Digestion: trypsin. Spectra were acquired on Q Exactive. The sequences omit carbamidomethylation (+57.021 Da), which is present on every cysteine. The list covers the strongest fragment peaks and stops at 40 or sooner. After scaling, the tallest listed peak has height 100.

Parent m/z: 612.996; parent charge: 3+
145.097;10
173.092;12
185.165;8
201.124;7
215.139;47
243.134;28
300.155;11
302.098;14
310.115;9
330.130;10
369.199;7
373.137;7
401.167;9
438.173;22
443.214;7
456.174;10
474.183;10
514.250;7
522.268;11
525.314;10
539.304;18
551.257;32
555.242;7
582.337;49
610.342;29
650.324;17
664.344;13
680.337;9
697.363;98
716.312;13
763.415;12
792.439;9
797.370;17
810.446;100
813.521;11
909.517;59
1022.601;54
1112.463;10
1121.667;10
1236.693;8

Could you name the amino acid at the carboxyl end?
Lysine, i.e. K.

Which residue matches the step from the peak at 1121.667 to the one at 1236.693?
Gap 115.026: aspartate (D), residue mass 115.027.

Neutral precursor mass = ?
The calculation (m/z − 1.00728) × 3 returns 1835.966 Da.

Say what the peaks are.
525.314 y(4), 582.337 y(5) +G, 697.363 y(6) +N[Deamidated], 810.446 y(7) +I, 909.517 y(8) +V, 1022.601 y(9) +L, 1121.667 y(10) +V, 1236.693 y(11) +D, 243.134 b(2) +IE, 716.312 b(7), 680.337 y(6)-NH3, 610.342 y(11)-NH3²⁺, 797.370 b(8)-H2O, 215.139 a(2), 145.097 TA-CO internal, 173.092 TA internal, 302.098 ADD internal, 310.115 N[Deamidated]GH internal, 330.130 DDV internal, 373.137 AADD internal, 401.167 ADDV internal, 438.173 N[Deamidated]GHQ internal, 443.214 DDVL internal

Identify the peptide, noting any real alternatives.
- IETAADDVLVIN[Deamidated]GHQIK - 0.99

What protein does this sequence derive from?
Glyceraldehyde-3-phosphate dehydrogenase (gapA, A0A0B7GZA6, Treponema phagedenis), residues 62 to 78 (other genes whose proteins hold it: 1).

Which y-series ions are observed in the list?
y4, y5, y6, y7, y8, y9, y10 and y11.

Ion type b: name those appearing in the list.
b2 and b7.